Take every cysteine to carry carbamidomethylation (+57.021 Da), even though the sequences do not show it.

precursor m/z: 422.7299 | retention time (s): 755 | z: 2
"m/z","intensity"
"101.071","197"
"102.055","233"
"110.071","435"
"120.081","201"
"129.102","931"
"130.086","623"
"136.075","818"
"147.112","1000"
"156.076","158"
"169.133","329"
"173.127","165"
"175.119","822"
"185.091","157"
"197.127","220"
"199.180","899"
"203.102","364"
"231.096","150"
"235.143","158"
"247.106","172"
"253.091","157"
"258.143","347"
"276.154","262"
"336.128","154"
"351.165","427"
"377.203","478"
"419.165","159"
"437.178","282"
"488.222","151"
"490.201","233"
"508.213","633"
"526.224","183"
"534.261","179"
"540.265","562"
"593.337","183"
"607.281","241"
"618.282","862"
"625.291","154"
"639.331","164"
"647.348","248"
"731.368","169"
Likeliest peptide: ILNDQNK (0.55)
Neutral mass: 843.445 Da
Peaks accounted for: 147.112 is y1, 618.282 is y5, 731.368 is y6, 129.102 is y1-H2O, 130.086 is y1-NH3, 199.180 is a2, 101.071 is immonium Q

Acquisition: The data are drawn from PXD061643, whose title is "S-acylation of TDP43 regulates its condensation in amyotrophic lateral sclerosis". The biological material was derived from Homo sapiens. Sample details: strain: SH-SY5Y; material: cells; genotype: TurboID-TDP43 wild type; extract: streptavidin pull-down. Proteins were digested with trypsin. Fragmentation was carried out by HCD, with Q Exactive as the instrument.